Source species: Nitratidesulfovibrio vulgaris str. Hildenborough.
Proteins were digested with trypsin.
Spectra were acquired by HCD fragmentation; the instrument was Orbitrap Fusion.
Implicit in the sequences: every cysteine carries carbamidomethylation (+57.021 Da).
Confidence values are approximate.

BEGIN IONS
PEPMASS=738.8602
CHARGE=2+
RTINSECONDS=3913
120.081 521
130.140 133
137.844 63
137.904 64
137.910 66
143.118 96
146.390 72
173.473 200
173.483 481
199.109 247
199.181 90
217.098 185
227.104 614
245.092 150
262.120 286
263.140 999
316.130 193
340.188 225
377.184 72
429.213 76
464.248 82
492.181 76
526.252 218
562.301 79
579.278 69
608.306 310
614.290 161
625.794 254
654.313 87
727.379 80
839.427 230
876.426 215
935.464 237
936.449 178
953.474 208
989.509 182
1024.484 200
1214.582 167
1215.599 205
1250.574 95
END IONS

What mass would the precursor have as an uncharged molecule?
The value is 1475.706 Da, the product of (m/z − 1.00728) and 2.

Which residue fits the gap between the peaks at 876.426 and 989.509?
The spacing of 113.083 matches leucine or isoleucine (L/I), whose residue mass is 113.084.

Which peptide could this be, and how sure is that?
FNPELADQGKNPF
Confidence: 99%

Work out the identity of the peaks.
y2 263.140; y3 377.184; y5 562.301; y8 876.426; y9 989.509; y11 1215.599; y11²⁺ 608.306; b2 262.120; b11 1214.582; b2-NH3 245.092; internal PE-CO 199.109; internal PE 227.104; internal PEL 340.188; internal DQGK 429.213; internal PELAD 526.252; internal PELADQ 654.313; imm F 120.081

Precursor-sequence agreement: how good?
Error in ppm: +0.9 (calculated m/z 738.8595).

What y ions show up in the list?
y2, y3, y5, y8, y9 and y11.